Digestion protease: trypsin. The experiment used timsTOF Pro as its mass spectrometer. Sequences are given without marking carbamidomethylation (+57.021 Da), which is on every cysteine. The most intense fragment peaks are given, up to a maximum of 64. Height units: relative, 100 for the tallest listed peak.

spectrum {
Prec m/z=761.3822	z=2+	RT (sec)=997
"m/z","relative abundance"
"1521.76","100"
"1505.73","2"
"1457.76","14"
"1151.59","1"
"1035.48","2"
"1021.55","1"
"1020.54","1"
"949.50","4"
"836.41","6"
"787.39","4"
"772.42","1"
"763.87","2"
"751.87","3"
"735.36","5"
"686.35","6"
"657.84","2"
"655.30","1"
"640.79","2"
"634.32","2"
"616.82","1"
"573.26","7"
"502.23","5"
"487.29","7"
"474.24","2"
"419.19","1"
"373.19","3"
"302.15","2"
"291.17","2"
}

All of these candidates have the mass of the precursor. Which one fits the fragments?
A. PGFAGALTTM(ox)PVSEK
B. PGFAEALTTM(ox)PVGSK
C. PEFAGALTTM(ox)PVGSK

Final answer: B, PGFAEALTTM(ox)PVGSK.

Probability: 99%
Fragment annotation: 1521.76 [p] | 487.29 [y5] | 573.26 [b6] | 836.41 [y8] | 686.35 [b7] | 502.23 [b5] | 735.36 [y7] | 949.50 [y9] | 787.39 [b8] | 373.19 [b4] | 302.15 [b3] | 291.17 [y3] | 474.24 [a5] | 634.32 [y6] | 1035.48 [b10] | 1021.55 [y10 iso1] | 419.19 [FAEA internal] | 772.42 [y8-64] | 1020.54 [y10]